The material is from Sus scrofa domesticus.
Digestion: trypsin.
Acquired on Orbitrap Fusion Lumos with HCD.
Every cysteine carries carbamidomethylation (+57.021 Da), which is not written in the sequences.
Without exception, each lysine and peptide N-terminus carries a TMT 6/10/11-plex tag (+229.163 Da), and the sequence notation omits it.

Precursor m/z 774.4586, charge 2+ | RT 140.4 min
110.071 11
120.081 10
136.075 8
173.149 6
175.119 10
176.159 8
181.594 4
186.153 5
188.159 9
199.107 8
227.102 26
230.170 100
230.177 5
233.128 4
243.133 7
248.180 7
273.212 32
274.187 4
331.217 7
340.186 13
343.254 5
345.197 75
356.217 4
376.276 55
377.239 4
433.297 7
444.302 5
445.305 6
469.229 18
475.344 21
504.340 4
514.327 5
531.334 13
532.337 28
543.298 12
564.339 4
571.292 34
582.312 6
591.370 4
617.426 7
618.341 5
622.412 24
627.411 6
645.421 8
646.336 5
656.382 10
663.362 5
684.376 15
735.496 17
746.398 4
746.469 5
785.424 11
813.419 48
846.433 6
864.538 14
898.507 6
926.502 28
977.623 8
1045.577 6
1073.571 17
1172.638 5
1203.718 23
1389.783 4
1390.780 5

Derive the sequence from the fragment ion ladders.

The 2+ precursor at m/z 774.4586 corresponds to a neutral mass of 1546.903 Da.

y series, reading in from the C-terminus, initial value water plus a proton (19.018):
y1 376.276: +357.258 = K(+229.16)
y2 475.344: +99.068 = V
y3 622.412: +147.068 = F
y4 735.496: +113.084 = L/I
y5 864.538: +129.042 = E
y6 977.623: +113.085 = L/I
y8 1203.718: +226.095 = tentatively E + P, order unknown
Beyond the last y ion, up to the whole peptide (MH+): 344.19 = D with the terminal +229.16

b ladder from the N-terminus, baseline proton = 1.007:
b1 345.197: +344.190 = D with the terminal +229.16
b3 571.292: +226.095 = tentatively E + P, order unknown
b4 684.376: +113.084 = L/I
b5 813.419: +129.043 = E
b6 926.502: +113.083 = L/I
b7 1073.571: +147.069 = F
b8 1172.638: +99.067 = V
What is left from the last b ion to MH+ less water: 357.26 = K(+229.16)

These steps get as far as D<226.095>LELFVK, leaving the gaps open. Any L could be I.

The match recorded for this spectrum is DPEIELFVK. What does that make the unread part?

226.095: PE, 226.095 by calculation
Calculated mass 1546.901 Da; observed 1546.903 Da.

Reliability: 99%
Identified fragments:
tag ion: 230.170
b1: 345.197
y1: 376.276
b5: 813.419
b3: 571.292
b6: 926.502
int PE: 227.102
y3: 622.412
y8: 1203.718
y2: 475.344
int PEIE: 469.229
y4: 735.496
b7: 1073.571
b4: 684.376
y5: 864.538
int PEI: 340.186
a3: 543.298
a5: 785.424
imm F: 120.081
a4: 656.382
y6: 977.623
int PE-CO: 199.107
int EI: 243.133
int PEIEL: 582.312
a6: 898.507
a7: 1045.577
b8: 1172.638
int IEL: 356.217